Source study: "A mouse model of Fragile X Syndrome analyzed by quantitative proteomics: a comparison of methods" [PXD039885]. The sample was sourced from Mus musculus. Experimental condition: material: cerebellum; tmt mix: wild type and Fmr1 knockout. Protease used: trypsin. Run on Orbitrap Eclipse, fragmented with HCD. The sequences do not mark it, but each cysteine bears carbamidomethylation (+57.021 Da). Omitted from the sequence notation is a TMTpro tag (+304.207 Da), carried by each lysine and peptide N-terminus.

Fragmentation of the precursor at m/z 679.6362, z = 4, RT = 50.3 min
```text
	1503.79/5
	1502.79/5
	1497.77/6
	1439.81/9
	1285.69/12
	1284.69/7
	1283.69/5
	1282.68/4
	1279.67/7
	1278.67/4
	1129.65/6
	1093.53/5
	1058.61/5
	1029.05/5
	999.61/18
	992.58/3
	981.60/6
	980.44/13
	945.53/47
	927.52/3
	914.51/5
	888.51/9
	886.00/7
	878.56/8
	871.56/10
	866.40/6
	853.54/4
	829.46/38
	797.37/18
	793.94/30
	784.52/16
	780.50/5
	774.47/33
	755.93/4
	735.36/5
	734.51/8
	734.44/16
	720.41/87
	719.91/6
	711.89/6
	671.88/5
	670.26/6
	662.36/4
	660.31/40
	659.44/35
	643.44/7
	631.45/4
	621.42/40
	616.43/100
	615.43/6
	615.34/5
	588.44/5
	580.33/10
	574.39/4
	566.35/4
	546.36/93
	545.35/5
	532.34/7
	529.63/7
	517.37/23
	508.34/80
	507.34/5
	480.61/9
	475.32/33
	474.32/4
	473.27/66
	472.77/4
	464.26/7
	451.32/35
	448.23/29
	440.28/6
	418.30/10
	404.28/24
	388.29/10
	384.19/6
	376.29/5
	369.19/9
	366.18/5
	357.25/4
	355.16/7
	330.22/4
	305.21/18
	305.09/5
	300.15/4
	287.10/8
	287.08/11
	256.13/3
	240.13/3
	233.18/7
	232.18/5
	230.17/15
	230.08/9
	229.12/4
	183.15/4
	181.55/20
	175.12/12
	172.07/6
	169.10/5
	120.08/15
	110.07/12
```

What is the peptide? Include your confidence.
VAAIDNGLAFPLKHPDSWR (99%)

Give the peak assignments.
{"546.36": "b3", "720.41": "y9++", "945.53": "b7", "660.31": "y5", "829.46": "y11++", "659.44": "b4", "774.47": "b5", "475.32": "b2", "793.94": "y10++", "448.23": "y3", "404.28": "b1", "797.37": "y6", "305.21": "cleaved tag", "120.08": "F immonium", "175.12": "y1", "110.07": "H immonium", "480.61": "y9+++", "1439.81": "y9", "230.08": "internal-DN", "888.51": "b6", "287.10": "internal-DNG", "886.00": "y12++", "643.44": "internal-PLK", "529.63": "y10+++", "172.07": "internal-NG", "1129.65": "b9", "711.89": "y9-NH3++", "615.34": "y7++", "914.51": "y13++", "780.50": "internal-PLKH", "1029.05": "y15++", "376.29": "a1", "671.88": "y8++", "1058.61": "b8", "229.12": "internal-ID", "631.45": "a4", "300.15": "internal-AID", "992.58": "internal-PLKHPD", "927.52": "b7-H2O"}

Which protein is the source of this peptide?
Phosphatidylinositol 4-kinase type 2-alpha (Pi4k2a, Q2TBE6), residues 342 to 360.

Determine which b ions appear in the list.
b1, b2, b3, b4, b5, b6, b7, b8 and b9.

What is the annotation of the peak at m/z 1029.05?
Ion y15++ is the peak at m/z 1029.05: the last 15 residues (DNGLAFPLKHPDSWR), charge 2+.

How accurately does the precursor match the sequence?
The calculated m/z comes out at 679.6361, for an error of +0.1 ppm.